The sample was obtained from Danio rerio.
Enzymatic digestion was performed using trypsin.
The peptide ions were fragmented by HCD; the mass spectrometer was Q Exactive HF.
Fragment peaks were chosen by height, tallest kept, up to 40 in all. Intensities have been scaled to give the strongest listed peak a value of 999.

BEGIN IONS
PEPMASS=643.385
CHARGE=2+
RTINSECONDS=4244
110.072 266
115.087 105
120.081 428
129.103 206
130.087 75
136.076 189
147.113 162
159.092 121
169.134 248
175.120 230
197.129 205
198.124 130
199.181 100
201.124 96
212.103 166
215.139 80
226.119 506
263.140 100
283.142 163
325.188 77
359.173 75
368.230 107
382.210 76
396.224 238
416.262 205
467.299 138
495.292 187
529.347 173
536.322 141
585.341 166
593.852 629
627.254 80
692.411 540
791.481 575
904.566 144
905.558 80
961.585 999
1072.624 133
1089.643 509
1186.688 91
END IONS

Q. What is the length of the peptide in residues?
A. Peptide length = 12 residues.

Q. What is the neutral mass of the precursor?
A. M = (m/z − 1.00728) × 2 = 1284.755 Da.

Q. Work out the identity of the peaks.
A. {"175.120": "y1 +R", "416.262": "y4 +GAL", "529.347": "y5 +L", "692.411": "y6 +Y", "791.481": "y7 +V", "904.566": "y8 +L", "961.585": "y9 +G", "1089.643": "y10 +Q", "1186.688": "y11 +P", "593.852": "y11(2+)", "197.129": "b2 +VP", "325.188": "b3 +Q", "382.210": "b4 +G", "495.292": "b5 +L", "1072.624": "y10-NH3", "585.341": "y11-NH3(2+)", "169.134": "a2", "467.299": "a5", "198.124": "internal-PQ-CO", "226.119": "internal-PQ", "263.140": "internal-VY", "283.142": "internal-PQG", "396.224": "internal-PQGL", "136.076": "Imm-Y"}

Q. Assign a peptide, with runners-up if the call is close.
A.
#1 VPQGLVYLGALR [99%]

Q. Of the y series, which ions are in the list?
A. y1, y4, y5, y6, y7, y8, y9, y10 and y11.

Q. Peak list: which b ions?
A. b2, b3, b4 and b5.